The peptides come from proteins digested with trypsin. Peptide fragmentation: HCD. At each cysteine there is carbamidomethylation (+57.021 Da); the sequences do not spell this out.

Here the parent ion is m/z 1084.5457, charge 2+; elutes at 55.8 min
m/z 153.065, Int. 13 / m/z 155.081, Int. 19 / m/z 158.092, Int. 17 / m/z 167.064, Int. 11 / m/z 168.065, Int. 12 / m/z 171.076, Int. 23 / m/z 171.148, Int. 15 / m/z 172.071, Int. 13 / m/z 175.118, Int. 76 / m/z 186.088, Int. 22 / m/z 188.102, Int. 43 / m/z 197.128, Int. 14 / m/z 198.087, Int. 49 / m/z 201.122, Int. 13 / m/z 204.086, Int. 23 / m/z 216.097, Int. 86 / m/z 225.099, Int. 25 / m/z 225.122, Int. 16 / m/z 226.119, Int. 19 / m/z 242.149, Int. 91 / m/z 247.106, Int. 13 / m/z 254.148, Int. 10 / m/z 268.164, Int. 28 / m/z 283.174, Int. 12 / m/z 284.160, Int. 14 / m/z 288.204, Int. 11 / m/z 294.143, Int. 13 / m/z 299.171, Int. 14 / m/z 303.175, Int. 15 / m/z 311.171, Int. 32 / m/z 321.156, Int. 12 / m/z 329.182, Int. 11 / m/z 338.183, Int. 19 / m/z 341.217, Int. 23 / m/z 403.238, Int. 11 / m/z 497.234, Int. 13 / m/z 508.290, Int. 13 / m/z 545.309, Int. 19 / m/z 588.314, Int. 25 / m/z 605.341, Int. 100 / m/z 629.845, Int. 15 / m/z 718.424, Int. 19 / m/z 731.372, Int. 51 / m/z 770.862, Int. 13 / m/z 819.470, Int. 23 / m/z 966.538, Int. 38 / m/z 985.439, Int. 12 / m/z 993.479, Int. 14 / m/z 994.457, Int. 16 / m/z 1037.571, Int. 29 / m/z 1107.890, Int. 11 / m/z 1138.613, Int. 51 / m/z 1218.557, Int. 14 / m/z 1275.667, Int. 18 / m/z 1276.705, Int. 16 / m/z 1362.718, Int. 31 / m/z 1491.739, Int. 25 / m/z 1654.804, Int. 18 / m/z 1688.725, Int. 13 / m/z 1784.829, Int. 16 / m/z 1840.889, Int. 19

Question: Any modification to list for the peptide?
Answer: No, there is none to report.

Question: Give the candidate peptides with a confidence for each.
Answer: NTIGQYESHTAFTLPGLYR (secure, 99%)

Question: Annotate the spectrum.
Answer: 175.118 is y1, 338.183 is y2, 508.290 is y4, 605.341 is y5, 718.424 is y6, 819.470 is y7, 966.538 is y8, 1037.571 is y9, 1138.613 is y10, 1275.667 is y11, 1362.718 is y12, 1491.739 is y13, 1654.804 is y14, 216.097 is b2, 329.182 is b3, 158.092 is y1-NH3, 321.156 is y2-NH3, 588.314 is y5-NH3, 198.087 is b2-H2O, 311.171 is b3-H2O, 497.234 is b5-NH3, 188.102 is a2, 155.081 is int PG, 186.088 is int GQ, 225.099 is int SH, 268.164 is int LPG, 299.171 is int IGQ

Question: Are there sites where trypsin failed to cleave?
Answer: None.

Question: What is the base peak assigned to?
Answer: m/z 605.341 is due to y5, that is, the last 5 residues (PGLYR), charge 1+.

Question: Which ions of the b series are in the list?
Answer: b2 and b3.

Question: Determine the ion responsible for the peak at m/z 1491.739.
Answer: The ion y13 gives the peak at m/z 1491.739; it corresponds to the last 13 residues (ESHTAFTLPGLYR), charge 1+.